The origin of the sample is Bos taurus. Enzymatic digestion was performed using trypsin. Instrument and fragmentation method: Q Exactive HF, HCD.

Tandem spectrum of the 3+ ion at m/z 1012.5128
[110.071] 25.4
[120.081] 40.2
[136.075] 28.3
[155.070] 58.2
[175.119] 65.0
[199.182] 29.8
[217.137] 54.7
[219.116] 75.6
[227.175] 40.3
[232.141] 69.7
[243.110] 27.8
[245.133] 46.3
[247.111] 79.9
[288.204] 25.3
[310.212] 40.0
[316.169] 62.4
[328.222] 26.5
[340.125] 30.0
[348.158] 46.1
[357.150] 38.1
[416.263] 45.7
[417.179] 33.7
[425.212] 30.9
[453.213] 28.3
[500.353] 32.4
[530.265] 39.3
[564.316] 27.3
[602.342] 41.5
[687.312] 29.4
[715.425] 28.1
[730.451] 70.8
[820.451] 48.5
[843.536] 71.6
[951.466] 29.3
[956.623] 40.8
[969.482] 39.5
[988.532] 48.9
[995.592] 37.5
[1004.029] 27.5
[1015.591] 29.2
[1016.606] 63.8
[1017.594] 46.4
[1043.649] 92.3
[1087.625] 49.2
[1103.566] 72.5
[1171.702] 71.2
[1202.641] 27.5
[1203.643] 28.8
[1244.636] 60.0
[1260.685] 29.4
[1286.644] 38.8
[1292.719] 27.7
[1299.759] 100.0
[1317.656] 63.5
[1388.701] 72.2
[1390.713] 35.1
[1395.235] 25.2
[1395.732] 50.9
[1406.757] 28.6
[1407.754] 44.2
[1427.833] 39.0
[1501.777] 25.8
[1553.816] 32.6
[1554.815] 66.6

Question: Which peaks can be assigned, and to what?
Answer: b2 (247.111), a2 (219.116), y9 (1103.566), y12 (1388.701), y2 (232.141), y1 (175.119), y11 (1317.656), y22++ (1244.636), y8 (988.532), b3 (348.158), y4 (416.263), y5 (602.342), F immonium (120.081), b9-H2O (969.482), b5-H2O (530.265), b4-H2O (417.179), y10 isotope (1203.643), y6 (715.425), y10 (1202.641), y13 (1501.777)

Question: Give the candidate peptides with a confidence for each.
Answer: M(ox)VTSIPGREPTFTTIADVDC(cam)LLWAIGR
Match probability: 99%

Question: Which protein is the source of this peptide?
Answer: Glutathione reductase (GSR, E1BKZ1), residues 306 to 332.

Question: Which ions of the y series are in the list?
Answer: y1, y2, y4, y5, y6, y8, y9, y10, y11, y12, y13 and y22.

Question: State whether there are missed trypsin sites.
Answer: 1, on the C-terminal side of R8.

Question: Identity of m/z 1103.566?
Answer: The peak at m/z 1103.566 is assigned to y9, which represents the last 9 residues (DCLLWAIGR), charge 1+.